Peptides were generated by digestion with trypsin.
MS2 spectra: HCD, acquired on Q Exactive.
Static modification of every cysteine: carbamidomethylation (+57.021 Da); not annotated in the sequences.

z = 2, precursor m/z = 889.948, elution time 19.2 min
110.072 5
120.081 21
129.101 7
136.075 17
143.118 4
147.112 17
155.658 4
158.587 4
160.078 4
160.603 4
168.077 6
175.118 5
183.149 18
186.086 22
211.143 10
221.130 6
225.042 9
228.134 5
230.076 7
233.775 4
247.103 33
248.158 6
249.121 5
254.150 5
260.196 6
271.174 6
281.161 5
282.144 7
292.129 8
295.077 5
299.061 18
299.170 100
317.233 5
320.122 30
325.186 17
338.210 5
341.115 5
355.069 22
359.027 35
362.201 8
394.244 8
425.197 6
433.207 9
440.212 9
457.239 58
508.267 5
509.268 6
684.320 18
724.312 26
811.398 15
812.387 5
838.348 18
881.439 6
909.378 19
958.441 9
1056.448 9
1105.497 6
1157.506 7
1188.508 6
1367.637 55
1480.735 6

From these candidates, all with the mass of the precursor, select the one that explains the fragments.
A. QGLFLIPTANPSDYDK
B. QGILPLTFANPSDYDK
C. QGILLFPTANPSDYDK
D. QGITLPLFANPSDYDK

B.

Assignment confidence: high, 99%
Fragment assignments: F immonium at 120.081; y1-H2O at 129.101; Y immonium at 136.075; y1 at 147.112; b2-H2O at 168.077; int. LP-CO at 183.149; b2 at 186.086; int. LP at 211.143; int. TF at 249.121; a3 at 271.174; b3-H2O at 281.161; b3-NH3 at 282.144; b3 at 299.170; b4-H2O at 394.244; y3 at 425.197; y12++ at 684.320; y6 at 724.312; y7 at 838.348; prec-NH3++ at 881.439; y8 at 909.378; y9 at 1056.448; y10 at 1157.506; y12 at 1367.637; y13 at 1480.735